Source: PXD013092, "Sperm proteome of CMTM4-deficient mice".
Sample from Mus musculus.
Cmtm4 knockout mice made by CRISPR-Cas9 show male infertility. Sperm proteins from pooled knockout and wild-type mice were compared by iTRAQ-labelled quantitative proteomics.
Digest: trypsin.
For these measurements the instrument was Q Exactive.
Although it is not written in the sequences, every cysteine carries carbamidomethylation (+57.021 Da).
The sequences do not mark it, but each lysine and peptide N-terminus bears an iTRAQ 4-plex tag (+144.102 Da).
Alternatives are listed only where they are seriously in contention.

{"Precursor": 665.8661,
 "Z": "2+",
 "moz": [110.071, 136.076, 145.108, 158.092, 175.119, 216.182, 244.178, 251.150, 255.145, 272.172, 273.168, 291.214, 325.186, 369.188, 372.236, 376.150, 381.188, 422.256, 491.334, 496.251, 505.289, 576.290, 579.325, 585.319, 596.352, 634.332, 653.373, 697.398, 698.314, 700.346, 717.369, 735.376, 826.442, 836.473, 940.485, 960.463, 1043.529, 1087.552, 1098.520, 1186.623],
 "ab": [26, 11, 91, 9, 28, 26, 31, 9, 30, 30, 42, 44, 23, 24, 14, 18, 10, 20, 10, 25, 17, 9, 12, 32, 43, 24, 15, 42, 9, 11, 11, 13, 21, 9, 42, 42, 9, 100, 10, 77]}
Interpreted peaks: 1087.552 (y9), 145.108 (intact tag), 596.352 (y5), 697.398 (y6), 940.485 (y8), 244.178 (b1), 272.172 (y2), 255.145 (y2-NH3), 175.119 (y1), 216.182 (a1), 634.332 (b4), 369.188 (y3-NH3), 325.186 (int. PIN), 826.442 (y7), 505.289 (b3), 735.376 (b5), 579.325 (y5-NH3), 717.369 (b5-H2O), 158.092 (y1-NH3)
Likeliest peptide: VFNETPINPR - very high
Molecular formula: C57[13C]3H95N16[15N]O17
Precursor error: +1.0 ppm
Intensity explained: 58%
Measured neutral mass: 1329.718 Da
Residues the ladder does not order: P6-N8